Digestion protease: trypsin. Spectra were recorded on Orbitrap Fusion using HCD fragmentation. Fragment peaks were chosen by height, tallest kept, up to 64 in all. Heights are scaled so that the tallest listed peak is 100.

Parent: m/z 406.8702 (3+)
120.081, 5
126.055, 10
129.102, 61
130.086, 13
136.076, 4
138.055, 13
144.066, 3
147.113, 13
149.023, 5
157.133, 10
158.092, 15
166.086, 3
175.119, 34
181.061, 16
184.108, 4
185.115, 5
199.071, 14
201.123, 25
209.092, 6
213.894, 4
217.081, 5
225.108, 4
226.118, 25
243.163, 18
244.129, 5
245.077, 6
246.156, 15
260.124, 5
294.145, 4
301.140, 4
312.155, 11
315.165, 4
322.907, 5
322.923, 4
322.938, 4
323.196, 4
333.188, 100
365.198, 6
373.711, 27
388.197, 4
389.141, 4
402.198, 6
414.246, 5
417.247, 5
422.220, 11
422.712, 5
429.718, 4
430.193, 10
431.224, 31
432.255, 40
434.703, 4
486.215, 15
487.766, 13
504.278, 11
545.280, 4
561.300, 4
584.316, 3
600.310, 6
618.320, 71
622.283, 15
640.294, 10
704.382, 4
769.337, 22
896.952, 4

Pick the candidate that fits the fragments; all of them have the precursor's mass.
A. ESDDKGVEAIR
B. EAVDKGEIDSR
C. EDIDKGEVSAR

C - EDIDKGEVSAR.

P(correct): 0.99
Fragment assignments: y1-NH3 (158.092), y1 (175.119), a2 (217.081), int DK (244.129), b2 (245.077), y2 (246.156), int KGE (315.165), y3 (333.188), y7-NH3²⁺ (365.198), y7²⁺ (373.711), y4-H2O (414.246), y8-H2O²⁺ (422.220), y8-NH3²⁺ (422.712), int DKGE (430.193), y8²⁺ (431.224), y4 (432.255), b8-H2O²⁺ (434.703), y9²⁺ (487.766), y10²⁺ (545.280), y5 (561.300), y6-H2O (600.310), y6 (618.320), b6-H2O (640.294), b7-H2O (769.337)